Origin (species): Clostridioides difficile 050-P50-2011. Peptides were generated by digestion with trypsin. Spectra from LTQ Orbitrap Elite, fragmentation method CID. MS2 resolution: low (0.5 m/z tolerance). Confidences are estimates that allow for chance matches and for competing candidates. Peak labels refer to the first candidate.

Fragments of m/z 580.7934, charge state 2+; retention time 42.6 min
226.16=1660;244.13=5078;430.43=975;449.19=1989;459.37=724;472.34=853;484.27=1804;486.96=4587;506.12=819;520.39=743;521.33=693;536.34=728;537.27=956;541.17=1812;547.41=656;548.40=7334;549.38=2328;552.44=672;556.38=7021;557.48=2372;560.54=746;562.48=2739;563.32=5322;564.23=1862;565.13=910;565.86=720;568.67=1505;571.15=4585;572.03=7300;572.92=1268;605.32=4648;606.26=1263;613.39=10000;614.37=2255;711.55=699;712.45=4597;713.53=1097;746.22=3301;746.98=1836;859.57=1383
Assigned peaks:
y7	613.39
b5	548.40
precursor-H2O(2+)	572.03
y6	556.38
b6	605.32
y8	712.45
y10(2+)	486.96
y6 M+1	557.48
b5 M+1	549.38
y7 M+1	614.37
b4	449.19
y9	859.57
b6 M+1	606.26
y8 M+1	713.53
y9(2+)	430.43
a5	520.39
y5	459.37
y11(2+)	552.44
Sequence: GMLM(ox)VGPPGTGK (99%)
Mods: oxidation on M4
Calculated monoisotopic mass: 1159.5730 Da
Mass error: -0.6 ppm
Matched intensity: 60%
Backbone bonds with an ion: 7 of 11
Stretches of unproven order: P8-K12